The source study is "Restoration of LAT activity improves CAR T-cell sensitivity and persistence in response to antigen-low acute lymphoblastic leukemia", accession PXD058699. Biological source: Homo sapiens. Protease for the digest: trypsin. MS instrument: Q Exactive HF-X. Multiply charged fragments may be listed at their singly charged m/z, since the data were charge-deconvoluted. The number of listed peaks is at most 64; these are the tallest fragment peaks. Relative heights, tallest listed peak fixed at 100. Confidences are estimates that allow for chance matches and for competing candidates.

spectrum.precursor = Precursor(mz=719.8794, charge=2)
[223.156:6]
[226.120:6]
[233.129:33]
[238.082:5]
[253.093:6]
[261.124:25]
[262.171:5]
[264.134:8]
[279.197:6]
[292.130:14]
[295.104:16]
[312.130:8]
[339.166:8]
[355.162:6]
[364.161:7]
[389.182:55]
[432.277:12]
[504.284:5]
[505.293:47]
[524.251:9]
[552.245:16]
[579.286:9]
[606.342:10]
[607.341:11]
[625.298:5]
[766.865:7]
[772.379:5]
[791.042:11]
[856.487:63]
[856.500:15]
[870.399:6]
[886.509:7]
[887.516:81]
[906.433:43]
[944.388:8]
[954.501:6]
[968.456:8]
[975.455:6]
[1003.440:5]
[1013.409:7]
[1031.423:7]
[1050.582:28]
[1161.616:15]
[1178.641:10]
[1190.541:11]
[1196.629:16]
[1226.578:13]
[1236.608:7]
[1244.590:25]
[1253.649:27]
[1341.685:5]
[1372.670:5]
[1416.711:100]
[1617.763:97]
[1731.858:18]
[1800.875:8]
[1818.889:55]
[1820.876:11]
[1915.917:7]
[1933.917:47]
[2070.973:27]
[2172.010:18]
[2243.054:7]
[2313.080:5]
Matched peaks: 279.197 (y2) | 505.293 (y4) | 606.342 (y5) | 887.516 (y8) | 1050.582 (y9) | 1178.641 (y10) | 261.124 (b2) | 389.182 (b3) | 552.245 (b4) | 262.171 (y2-NH3) | 1161.616 (y10-NH3) | 233.129 (a2) | 524.251 (a4) | 355.162 (int PEQ)
ID: PYQYPALTPEQK[+4.0251]
Match probability: 99%
Other contenders: none close
Modified residues: a SILAC label on K12
Error: +0.0 ppm
Organism: Homo sapiens
Order not fixed by the main ion series: P1-Y2, P5-L7, P9-E10, Q11-K12